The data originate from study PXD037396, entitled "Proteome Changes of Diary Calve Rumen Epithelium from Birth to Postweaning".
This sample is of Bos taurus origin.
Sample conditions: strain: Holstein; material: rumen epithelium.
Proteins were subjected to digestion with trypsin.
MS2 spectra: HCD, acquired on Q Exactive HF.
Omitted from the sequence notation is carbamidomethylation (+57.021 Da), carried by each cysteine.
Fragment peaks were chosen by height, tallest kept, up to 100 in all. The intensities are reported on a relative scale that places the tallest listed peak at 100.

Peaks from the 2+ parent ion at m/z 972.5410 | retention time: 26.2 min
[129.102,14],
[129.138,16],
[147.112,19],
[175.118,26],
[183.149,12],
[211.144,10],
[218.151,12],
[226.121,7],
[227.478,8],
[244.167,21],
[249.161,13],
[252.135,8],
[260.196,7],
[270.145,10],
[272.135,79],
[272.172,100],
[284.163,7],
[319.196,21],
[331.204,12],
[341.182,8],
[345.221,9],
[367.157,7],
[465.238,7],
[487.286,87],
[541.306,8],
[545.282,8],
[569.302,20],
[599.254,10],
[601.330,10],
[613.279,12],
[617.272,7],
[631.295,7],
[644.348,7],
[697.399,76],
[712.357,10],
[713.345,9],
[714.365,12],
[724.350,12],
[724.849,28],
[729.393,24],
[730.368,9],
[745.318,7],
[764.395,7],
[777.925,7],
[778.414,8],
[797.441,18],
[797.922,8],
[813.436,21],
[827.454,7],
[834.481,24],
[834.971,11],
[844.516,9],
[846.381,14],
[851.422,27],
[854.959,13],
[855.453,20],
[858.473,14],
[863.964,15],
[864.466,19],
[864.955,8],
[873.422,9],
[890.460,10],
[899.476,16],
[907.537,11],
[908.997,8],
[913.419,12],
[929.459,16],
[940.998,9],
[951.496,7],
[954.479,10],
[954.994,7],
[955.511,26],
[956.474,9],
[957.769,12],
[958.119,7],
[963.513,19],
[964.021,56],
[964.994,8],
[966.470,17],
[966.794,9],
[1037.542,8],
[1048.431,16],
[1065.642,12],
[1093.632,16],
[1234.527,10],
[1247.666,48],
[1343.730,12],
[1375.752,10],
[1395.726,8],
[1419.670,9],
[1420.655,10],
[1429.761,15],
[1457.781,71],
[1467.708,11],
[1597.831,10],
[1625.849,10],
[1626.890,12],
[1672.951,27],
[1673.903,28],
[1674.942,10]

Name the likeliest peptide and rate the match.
{"RDPSLKPLSVSYNPATAK": 0.90}

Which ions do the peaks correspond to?
y1-H2O at 129.102 | y1 at 147.112 | int PL-CO at 183.149 | int PL at 211.144 | y2 at 218.151 | int PAT-H2O at 252.135 | int PAT at 270.145 | b2 at 272.135 | y3 at 319.196 | int PATA at 341.182 | y5 at 487.286 | a5 at 541.306 | b5 at 569.302 | y6 at 601.330 | b6 at 697.399 | b13(2+) at 729.393 | y7 at 764.395 | b14(2+) at 777.925 | b15(2+) at 813.436 | y8 at 851.422 | b16-H2O(2+) at 854.959 | b16-NH3(2+) at 855.453 | b16(2+) at 863.964 | b16(2+)+i at 864.466 | b17-H2O(2+) at 890.460 | b17(2+) at 899.476 | b8 at 907.537 | precursor-H2O(2+) at 963.513 | precursor-NH3(2+) at 964.021 | y10 at 1037.542 | a10 at 1065.642 | b10 at 1093.632 | y12 at 1247.666 | b12 at 1343.730 | y13 at 1375.752 | b13 at 1457.781 | b15 at 1625.849 | y16 at 1672.951

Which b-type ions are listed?
b2, b5, b6, b8, b10, b12, b13, b14, b15, b16 and b17.

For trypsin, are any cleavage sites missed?
Missed cleavage count: 1; located after R1.

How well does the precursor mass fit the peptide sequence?
Calculated m/z: 972.5311; error: +10.2 ppm.